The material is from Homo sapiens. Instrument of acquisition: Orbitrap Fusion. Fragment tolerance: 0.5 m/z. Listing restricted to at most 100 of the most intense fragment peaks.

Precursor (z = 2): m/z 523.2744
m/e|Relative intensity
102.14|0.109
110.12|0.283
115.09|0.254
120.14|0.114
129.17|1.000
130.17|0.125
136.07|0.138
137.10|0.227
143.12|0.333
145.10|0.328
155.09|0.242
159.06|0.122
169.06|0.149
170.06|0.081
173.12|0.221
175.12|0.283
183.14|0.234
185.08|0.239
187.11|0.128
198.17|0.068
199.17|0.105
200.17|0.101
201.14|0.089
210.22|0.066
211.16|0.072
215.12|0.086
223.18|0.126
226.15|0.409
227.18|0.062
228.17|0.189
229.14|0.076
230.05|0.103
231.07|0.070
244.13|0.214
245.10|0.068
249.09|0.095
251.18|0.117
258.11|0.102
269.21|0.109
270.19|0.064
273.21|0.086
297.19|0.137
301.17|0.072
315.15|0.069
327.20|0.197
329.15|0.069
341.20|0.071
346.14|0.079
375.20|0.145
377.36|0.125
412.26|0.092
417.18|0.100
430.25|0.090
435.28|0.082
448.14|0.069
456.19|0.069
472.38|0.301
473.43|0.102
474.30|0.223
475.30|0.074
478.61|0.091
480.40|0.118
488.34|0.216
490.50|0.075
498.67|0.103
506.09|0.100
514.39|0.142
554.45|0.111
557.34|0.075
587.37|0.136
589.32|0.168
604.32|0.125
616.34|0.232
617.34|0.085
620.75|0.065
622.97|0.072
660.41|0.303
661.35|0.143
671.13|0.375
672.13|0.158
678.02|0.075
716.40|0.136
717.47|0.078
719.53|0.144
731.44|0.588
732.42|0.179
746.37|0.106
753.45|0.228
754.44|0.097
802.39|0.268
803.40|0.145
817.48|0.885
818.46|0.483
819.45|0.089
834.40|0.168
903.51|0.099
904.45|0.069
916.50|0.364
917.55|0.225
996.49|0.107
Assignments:
155.09 → y1
226.15 → y2
327.20 → y3
474.30 → y4
589.32 → y5
660.41 → y6
731.44 → y7
802.39 → y8
903.51 → y9
143.12 → b2
244.13 → b3
315.15 → b4
137.10 → y1-H2O
456.19 → y4-H2O
297.19 → b4-H2O
115.09 → a2
514.39 → p-H2O++
120.14 → Imm-F
475.30 → y4 iso1
661.35 → y6 iso1
732.42 → y7 iso1
803.40 → y8 iso1
904.45 → y9 iso1
Proposed peptide: AATAAADFTAK[Label:13C(6)15N(2)]
Match confidence: very high, 99%
Monoisotopic mass: 1044.5331 Da
Precursor error: +1.1 ppm
Matched intensity: 28%
Backbone bonds with an ion: 9 of 10
Protein: Serine-threonine kinase receptor-associated protein (STRAP, Q9Y3F4)
Protein positions: 74-84
Protein's organism: Homo sapiens
Precursor neutral mass: 1044.534 Da